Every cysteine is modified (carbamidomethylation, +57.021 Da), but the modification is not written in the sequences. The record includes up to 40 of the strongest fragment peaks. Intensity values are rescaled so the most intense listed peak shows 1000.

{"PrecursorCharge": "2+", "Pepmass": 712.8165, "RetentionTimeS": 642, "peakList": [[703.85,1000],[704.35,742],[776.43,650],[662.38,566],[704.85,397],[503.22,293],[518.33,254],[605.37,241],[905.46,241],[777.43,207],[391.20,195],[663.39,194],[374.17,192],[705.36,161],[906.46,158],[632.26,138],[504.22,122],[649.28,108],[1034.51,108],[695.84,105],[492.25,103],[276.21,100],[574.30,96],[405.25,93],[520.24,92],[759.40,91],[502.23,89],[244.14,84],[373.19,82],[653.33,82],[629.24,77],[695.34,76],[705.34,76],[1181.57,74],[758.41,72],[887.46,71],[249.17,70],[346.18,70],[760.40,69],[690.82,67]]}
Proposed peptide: QDFEENGSLERT (99%)
Elemental formula: C58H89N17O25
Calculated mass: 1423.6216 Da
Error: -2.2 ppm
Intensity explained: 74%
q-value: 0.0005
Source protein: V-type proton ATPase subunit B (VMA2, P16140)
Peak assignments: b2 at 244.14; y2 at 276.21; b3-H2O at 373.19; b3-NH3 at 374.17; b3 at 391.20; y3 at 405.25; a4 at 492.25; b4-H2O at 502.23; b4-NH3 at 503.22; b4-NH3+i at 504.22; y4 at 518.33; b4 at 520.24; y5 at 605.37; b5-NH3 at 632.26; b5 at 649.28; b11²⁺ at 653.33; y6 at 662.38; y6+i at 663.39; precursor-H2O²⁺ at 703.85; y7-H2O at 758.41; y7-NH3 at 759.40; y7 at 776.43; y7+i at 777.43; y8-H2O at 887.46; y8 at 905.46; y8+i at 906.46; y9 at 1034.51; y10 at 1181.57

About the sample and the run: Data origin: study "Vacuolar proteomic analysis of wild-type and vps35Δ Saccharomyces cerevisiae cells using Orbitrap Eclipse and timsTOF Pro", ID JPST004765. The sample analysed here came from Saccharomyces cerevisiae. Label-free proteomics of vacuoles isolated from wild-type and vps35Δ (retromer-deficient) Saccharomyces cerevisiae BY4741 cells harvested at stationary phase. The aim is to identify retromer cargoes that accumulate on vacuoles when retromer fails and that promote vacuolar membrane curvature linked to lipid droplet degradation. The proteins underwent trypsin digestion. Fragment tolerance: 0.5 m/z.